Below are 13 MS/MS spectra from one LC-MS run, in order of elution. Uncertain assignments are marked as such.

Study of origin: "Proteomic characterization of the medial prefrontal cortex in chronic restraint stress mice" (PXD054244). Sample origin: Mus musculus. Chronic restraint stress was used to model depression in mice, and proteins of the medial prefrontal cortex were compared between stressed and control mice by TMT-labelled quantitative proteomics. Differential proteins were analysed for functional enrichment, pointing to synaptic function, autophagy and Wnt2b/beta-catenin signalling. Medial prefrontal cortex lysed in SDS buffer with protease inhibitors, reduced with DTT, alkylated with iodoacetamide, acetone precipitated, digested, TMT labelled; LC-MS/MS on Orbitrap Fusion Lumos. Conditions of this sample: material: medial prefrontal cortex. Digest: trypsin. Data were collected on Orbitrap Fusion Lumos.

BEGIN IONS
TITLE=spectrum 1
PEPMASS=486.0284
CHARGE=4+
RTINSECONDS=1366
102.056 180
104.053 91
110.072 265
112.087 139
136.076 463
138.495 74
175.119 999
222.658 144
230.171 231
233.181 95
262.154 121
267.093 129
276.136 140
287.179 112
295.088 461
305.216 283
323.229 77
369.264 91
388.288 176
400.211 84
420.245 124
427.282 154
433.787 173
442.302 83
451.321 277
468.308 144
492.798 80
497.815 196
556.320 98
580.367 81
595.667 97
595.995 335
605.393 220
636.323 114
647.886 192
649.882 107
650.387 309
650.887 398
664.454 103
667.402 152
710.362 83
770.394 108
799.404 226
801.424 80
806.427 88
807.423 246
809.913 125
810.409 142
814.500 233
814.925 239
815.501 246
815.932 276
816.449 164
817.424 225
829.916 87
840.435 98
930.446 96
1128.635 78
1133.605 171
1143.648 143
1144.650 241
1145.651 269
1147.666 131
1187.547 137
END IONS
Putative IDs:
1. [TMTpro]-K[TMTpro]EQMNEELRR	90%
Cleavages seen: 6 of 9
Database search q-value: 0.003
Measured neutral mass: 1940.084 Da
Assignments: y1 (175.119), intact tag (305.216), y6-NH3 (799.404), b3^2 (497.815), imm E (102.056), b2^2 (433.787), y3-NH3 (427.282), y3^2 (222.658), imm R-NH3 (112.087), y9-NH3 (1187.547), y4^2 (287.179), y4-NH3 (556.320), y7-NH3 (930.446), b1^2 (369.264), imm M (104.053), y6-NH3^2 (400.211)

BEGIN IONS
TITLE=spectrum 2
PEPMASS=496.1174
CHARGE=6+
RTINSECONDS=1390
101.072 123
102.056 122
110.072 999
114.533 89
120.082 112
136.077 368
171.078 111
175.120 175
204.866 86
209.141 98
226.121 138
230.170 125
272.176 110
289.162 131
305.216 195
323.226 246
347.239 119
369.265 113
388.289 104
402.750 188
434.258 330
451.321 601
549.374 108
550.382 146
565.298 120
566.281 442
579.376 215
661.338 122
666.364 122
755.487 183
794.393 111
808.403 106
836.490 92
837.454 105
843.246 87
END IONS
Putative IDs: no confident match
Measured neutral mass: 2970.661 Da

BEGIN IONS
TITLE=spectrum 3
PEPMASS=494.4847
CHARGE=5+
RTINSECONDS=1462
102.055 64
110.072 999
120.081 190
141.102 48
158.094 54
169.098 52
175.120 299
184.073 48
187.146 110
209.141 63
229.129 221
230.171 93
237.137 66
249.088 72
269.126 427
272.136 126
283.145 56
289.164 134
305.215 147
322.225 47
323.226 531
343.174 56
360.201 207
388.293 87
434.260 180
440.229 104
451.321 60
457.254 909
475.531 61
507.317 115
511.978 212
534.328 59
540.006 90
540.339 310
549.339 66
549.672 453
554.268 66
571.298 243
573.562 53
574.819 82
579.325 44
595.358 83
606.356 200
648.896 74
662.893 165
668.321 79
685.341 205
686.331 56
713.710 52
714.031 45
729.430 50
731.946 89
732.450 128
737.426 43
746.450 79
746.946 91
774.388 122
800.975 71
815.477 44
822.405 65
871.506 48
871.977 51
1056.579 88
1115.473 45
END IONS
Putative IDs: no reliable match
Measured neutral mass: 2467.387 Da

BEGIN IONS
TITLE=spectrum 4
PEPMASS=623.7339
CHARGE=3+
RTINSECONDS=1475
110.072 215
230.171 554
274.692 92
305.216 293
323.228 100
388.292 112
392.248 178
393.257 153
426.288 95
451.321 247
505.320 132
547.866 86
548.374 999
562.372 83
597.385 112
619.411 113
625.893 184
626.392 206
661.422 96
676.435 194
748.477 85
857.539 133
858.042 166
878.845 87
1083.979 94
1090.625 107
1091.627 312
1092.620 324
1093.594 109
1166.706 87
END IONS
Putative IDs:
1. [TMTpro]-QRTQK[TMTpro]APK[TMTpro]	40%
Measured neutral mass: 1868.180 Da
Assignments: y2 (548.374), intact tag (305.216), y1 (451.321), b5^2 13C (626.392), b5^2 (625.893), y3 (619.411), b6^2 (661.422), y2^2 (274.692)

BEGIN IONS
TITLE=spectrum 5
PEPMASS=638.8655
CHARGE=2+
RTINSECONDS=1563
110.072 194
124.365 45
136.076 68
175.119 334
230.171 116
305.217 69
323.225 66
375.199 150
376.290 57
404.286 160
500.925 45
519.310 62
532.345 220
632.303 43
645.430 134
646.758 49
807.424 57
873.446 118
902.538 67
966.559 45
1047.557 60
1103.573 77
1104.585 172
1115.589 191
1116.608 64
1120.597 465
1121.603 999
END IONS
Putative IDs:
1. [TMTpro]-VQLQEAER	60%
Measured neutral mass: 1275.716 Da
Assignments: y1 (175.119), b2 (532.345), b1 (404.286), y3 (375.199), b3 (645.430), y7 (873.446), intact tag (305.217), b5 (902.538), a1 (376.290), y5 (632.303)

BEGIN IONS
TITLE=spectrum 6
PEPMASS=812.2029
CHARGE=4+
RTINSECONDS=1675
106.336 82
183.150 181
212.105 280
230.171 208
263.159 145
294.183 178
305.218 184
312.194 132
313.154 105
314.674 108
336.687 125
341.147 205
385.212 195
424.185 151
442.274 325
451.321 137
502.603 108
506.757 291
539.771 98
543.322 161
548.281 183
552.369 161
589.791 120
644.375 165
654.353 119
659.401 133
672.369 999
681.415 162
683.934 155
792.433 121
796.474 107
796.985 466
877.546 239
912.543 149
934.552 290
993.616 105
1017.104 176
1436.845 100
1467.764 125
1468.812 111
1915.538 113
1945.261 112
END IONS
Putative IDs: not identified
Measured neutral mass: 3244.782 Da

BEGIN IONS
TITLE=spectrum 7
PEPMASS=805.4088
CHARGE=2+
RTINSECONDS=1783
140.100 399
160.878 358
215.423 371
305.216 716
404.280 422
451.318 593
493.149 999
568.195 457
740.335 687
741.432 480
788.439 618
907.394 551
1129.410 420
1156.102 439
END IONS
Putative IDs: unidentified
Measured neutral mass: 1608.803 Da

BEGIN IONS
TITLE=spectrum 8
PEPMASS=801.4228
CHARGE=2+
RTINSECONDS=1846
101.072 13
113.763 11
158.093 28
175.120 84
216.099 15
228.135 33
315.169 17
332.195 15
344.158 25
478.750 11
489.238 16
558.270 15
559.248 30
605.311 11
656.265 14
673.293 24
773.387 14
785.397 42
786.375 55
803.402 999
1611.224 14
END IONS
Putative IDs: unknown
Measured neutral mass: 1600.831 Da

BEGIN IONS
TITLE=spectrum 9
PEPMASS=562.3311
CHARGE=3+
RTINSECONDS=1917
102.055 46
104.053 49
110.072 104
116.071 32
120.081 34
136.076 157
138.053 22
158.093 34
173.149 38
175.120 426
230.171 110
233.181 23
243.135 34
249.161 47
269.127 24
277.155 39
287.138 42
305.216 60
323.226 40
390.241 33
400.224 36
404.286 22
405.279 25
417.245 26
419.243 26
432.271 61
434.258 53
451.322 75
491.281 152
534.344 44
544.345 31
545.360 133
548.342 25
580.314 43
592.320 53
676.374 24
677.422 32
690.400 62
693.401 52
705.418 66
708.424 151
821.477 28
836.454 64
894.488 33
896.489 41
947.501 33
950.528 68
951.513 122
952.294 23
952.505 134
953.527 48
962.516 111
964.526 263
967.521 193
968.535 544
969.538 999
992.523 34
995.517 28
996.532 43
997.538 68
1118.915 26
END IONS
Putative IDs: none found
Measured neutral mass: 1683.971 Da

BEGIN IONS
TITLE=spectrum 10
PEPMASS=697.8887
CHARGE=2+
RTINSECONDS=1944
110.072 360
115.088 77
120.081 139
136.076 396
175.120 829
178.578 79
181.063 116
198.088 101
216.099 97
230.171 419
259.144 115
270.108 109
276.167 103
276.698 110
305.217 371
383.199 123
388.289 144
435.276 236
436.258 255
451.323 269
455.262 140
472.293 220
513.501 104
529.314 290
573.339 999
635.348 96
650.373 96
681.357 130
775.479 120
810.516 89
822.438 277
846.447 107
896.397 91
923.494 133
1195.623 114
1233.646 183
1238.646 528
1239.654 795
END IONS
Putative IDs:
1. [TMTpro]-MLTGDTPVTR	90%
Cleavages seen: 6 of 9
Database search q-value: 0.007
Measured neutral mass: 1393.763 Da
Assignments: y5 (573.339), y1 (175.120), intact tag (305.217), b5 (822.438), b1 (436.258), y4 (472.293), y4-NH3 (455.262), b6 (923.494), y2-NH3 (259.144), y8 (846.447), y2 (276.167)

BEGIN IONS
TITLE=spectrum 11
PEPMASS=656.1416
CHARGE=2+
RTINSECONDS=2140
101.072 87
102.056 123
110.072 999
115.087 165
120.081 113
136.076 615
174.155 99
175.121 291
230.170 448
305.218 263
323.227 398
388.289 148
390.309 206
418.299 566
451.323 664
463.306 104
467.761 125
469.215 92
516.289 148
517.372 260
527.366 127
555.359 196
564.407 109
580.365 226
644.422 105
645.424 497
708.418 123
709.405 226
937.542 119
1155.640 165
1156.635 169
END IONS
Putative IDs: unknown
Measured neutral mass: 1310.269 Da

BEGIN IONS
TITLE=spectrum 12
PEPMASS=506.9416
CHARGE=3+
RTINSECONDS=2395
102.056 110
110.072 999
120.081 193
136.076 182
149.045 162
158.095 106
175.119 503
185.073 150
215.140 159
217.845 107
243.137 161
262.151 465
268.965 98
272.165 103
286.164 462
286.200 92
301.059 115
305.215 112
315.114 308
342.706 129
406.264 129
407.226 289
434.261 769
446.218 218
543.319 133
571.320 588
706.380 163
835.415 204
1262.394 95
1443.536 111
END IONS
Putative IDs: not identified
Measured neutral mass: 1517.803 Da

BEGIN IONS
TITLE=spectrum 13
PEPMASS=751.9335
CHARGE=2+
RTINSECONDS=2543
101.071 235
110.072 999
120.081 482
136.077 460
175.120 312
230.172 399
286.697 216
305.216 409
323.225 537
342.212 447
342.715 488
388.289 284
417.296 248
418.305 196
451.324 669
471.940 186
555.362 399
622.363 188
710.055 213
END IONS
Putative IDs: unidentified
Measured neutral mass: 1501.852 Da